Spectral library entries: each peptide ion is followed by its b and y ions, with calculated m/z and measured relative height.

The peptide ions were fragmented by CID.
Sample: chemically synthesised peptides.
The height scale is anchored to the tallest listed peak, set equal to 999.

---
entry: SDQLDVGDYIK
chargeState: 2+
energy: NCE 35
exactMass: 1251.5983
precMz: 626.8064
msms:
  1165.573: 2  # y10
  1106.500: 188  # b10
  1050.547: 62  # y9
  993.416: 57  # b9
  922.488: 472  # y8
  830.353: 65  # b8
  809.404: 999  # y7
  715.326: 79  # b7
  694.377: 367  # y6
  658.304: 400  # b6
  595.309: 923  # y5
  583.290: 43  # y10²⁺
  559.236: 228  # b5
  538.287: 123  # y4
  525.777: 505  # y9²⁺
  444.209: 316  # b4
  423.260: 100  # y3
  405.206: 5  # y7²⁺
  331.125: 213  # b3
  298.158: 1  # y5²⁺
  260.197: 37  # y2
  203.066: 40  # b2

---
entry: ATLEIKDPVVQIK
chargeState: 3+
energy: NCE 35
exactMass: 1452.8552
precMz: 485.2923
msms:
  1066.614: 1  # b10
  1039.651: 1  # y9
  967.546: 8  # b9
  926.567: 1  # y8
  868.477: 36  # b8
  798.472: 25  # y7
  771.425: 79  # b7
  691.916: 53  # y12²⁺
  683.445: 91  # y6
  656.398: 14  # b6
  654.382: 7  # b12²⁺
  641.392: 999  # y11²⁺
  597.840: 5  # b11²⁺
  586.392: 89  # y5
  584.850: 316  # y10²⁺
  533.811: 10  # b10²⁺
  528.303: 25  # b5
  520.329: 135  # y9²⁺
  487.324: 14  # y4
  463.787: 52  # y8²⁺
  434.742: 45  # b8²⁺
  415.219: 36  # b4
  399.740: 47  # y7²⁺
  388.255: 24  # y3
  386.216: 67  # b7²⁺
  342.226: 239  # y6²⁺
  328.703: 9  # b6²⁺
  293.700: 1  # y5²⁺
  286.176: 7  # b3
  260.197: 39  # y2
  244.166: 11  # y4²⁺
  173.092: 66  # b2
  147.113: 5  # y1

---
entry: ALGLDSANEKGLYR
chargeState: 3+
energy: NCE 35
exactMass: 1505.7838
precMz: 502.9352
msms:
  1169.616: 1  # b12
  879.468: 1  # y7
  871.416: 1  # b9
  765.425: 1  # y6
  742.373: 1  # b8
  718.381: 7  # y13²⁺
  661.839: 999  # y12²⁺
  636.383: 1  # y5
  633.328: 39  # y11²⁺
  628.330: 1  # b7
  576.786: 146  # y10²⁺
  557.293: 1  # b6
  528.770: 1  # b11²⁺
  519.272: 22  # y9²⁺
  508.288: 2  # y4
  475.756: 5  # y8²⁺
  470.261: 6  # b5
  451.266: 1  # y3
  440.238: 4  # y7²⁺
  383.216: 1  # y6²⁺
  355.234: 14  # b4
  338.182: 1  # y2
  318.695: 1  # y5²⁺
  242.150: 14  # b3
  226.137: 1  # y3²⁺
  185.128: 44  # b2
  175.119: 1  # y1